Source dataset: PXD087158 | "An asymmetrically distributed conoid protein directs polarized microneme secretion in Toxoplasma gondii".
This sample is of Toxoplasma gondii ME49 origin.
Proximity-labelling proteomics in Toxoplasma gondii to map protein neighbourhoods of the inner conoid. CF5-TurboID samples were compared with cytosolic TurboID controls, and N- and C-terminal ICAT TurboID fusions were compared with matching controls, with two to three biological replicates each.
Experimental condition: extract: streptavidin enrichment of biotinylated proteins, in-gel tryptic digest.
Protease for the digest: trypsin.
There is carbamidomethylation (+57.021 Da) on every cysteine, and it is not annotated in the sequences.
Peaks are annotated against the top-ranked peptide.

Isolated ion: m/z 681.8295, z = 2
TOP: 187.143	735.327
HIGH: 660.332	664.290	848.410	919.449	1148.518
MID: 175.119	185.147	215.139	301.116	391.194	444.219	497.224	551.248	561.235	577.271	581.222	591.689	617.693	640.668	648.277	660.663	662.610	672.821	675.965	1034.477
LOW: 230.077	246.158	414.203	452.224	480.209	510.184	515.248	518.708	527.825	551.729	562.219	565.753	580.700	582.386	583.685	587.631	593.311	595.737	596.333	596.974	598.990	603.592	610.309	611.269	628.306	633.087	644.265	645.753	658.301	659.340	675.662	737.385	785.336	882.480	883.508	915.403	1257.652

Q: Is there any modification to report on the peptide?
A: None.

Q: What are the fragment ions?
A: {"y1+": 175.119, "a2+": 187.143, "b2+": 215.139, "int(ND)": 230.077, "int(NDA)": 301.116, "y3+": 391.194, "b5+": 515.248, "y11-H2O++": 565.753, "y6+": 664.290, "prec-H2O++": 672.821, "y7+": 735.327, "y8+": 848.410, "y9+": 919.449, "y10+": 1034.477, "y11+": 1148.518}

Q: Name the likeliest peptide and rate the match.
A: TLNDALASADSER
Confidence in the match: almost certain, 99%

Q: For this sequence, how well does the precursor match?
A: Calculated m/z: 681.8284; error: +1.6 ppm.